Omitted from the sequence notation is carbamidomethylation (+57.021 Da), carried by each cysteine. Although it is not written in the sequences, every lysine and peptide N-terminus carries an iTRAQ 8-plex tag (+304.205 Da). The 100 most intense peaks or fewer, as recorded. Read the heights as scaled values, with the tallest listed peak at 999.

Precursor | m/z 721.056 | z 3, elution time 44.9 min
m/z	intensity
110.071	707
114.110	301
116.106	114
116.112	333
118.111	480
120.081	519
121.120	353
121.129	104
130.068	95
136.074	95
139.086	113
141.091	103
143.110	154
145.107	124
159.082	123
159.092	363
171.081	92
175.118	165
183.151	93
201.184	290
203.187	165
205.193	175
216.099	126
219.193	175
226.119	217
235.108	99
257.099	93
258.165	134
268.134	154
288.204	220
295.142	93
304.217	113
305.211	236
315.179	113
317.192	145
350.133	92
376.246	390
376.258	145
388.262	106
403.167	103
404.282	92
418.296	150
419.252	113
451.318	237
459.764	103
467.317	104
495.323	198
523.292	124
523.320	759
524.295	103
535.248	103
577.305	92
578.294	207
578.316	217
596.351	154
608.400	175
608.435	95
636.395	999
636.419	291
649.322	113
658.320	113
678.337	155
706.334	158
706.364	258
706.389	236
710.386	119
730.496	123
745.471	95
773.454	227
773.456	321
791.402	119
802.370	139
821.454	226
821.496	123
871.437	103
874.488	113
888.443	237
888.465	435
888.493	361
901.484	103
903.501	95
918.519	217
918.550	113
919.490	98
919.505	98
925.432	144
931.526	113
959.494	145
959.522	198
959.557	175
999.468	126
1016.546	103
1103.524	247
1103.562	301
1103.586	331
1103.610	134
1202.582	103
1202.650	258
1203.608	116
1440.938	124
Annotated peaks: 175.118 is y1 +R, 288.204 is y2 +I, 678.337 is y5 +TCE, 791.402 is y6 +L, 888.465 is y7 +P, 1103.562 is y9 +SQ, 376.246 is b1 +A, 523.320 is b2 +F, 636.395 is b3 +I, 773.456 is b4 +H, 959.557 is b5 +W, 871.437 is y7-NH3, 495.323 is a2, 608.400 is a3, 745.471 is a4, 403.167 is int. CEI, 110.071 is Imm-H, 159.092 is Imm-W, 114.110 is tag reporter, 116.106 is tag reporter, 116.112 is tag reporter, 118.111 is tag reporter, 121.120 is tag reporter
Proposed peptides:
#1 AFIHWVSQPLTCEIR	almost certain, 99%
Chemical formula: C92[13C]7H153N26[15N]O25S | Calculated monoisotopic mass: 2160.1457 Da | Backbone bonds with an ion: 11 of 14 | Protein's organism: Felis catus

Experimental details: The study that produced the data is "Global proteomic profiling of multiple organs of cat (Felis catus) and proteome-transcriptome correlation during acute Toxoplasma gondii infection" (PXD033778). Sample: Felis catus. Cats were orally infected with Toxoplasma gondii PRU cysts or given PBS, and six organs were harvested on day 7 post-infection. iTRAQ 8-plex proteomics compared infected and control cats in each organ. Conditions of this sample: time: 7 days post-infection. Enzymatic digestion was performed using trypsin. The data come from TripleTOF 5600.